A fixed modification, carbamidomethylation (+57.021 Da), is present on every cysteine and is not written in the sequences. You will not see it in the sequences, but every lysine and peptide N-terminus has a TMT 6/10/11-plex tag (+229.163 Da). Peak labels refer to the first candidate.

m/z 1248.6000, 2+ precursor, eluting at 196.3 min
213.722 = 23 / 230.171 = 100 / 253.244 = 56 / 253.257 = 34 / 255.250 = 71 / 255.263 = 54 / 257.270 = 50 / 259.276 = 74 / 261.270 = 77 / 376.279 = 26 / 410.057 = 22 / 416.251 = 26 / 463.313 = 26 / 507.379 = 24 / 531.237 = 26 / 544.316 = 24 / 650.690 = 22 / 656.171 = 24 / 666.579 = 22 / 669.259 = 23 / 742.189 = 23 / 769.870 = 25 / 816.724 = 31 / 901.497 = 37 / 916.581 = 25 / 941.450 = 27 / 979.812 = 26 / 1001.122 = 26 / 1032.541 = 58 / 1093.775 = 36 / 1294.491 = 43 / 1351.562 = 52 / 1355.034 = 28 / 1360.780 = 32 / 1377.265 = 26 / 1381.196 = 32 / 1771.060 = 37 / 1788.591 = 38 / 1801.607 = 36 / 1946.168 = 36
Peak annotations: 376.279 y1, 463.313 y2, 901.497 y6, 1032.541 y7, 416.251 b1, 544.316 b2, 1351.562 b9, 230.171 tag ion
Candidates, best first:
- WQSDECMNAIMGFFSSK (confidence 0.90)
PTMs: only the fixed ones; Calculated mass: 2495.1689 Da; Error: +6.6 ppm; Explained intensity: 24%; Bond coverage: 7 of 16; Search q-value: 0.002; From protein: Uncharacterized protein (MGAL_10B040977, A0A8B6FPG3); Organism: Mytilus galloprovincialis; Observed mass: 2495.185 Da

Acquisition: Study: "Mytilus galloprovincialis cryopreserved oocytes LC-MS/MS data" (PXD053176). The sample was obtained from Mytilus galloprovincialis. Recorded for this sample: material: oocytes; multiplexed conditions: seawater control, DMSO 1.5 M, ethylene glycol 1.5 M, each cryoprotectant with flash freezing or monitored slow freezing; fraction: 8. Digested with trypsin. MS used: LTQ Orbitrap Elite.